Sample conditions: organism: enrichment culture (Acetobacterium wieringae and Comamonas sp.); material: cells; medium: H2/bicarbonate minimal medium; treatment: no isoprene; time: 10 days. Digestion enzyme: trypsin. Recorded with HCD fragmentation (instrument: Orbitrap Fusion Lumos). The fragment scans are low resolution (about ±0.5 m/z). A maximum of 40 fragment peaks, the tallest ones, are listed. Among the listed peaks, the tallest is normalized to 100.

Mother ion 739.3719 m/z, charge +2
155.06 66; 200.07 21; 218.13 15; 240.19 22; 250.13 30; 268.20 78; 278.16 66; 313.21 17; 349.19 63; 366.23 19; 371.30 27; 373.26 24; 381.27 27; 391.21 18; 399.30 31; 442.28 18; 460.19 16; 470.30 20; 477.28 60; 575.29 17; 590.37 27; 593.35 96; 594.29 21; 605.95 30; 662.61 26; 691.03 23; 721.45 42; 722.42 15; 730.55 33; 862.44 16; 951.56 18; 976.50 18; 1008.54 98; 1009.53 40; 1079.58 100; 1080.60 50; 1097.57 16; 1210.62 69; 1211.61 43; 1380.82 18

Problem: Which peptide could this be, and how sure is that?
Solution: PGIMAGTEKPDYAK (0.99)

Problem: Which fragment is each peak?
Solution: b2 (155.06), y2 (218.13), a3 (240.19), b3-H2O (250.13), b3 (268.20), a4 (371.30), y3 or b4-H2O (381.27), b4 (399.30), a5 (442.28), b5 (470.30), y5-H2O (575.29), y5 (593.35), y5 isotope (594.29), y11 2+ (605.95), y12 2+ (662.61), y13 2+ (691.03), y6 (721.45), y6 isotope (722.42), precursor-H2O 2+ (730.55), y8 (951.56), y9 (1008.54), y9 isotope (1009.53), y10 (1079.58), y10 isotope (1080.60), b11 (1097.57), y11 (1210.62), y11 isotope (1211.61), y13 (1380.82)

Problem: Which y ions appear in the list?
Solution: y2, y5, y6, y8, y9, y10, y11, y12 and y13.

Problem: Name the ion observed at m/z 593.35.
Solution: What appears at m/z 593.35 is y5, namely the last 5 residues (PDYAK), charge 1+.

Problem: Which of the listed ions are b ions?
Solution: b2, b3, b4, b5 and b11.

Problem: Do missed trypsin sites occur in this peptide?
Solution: Zero.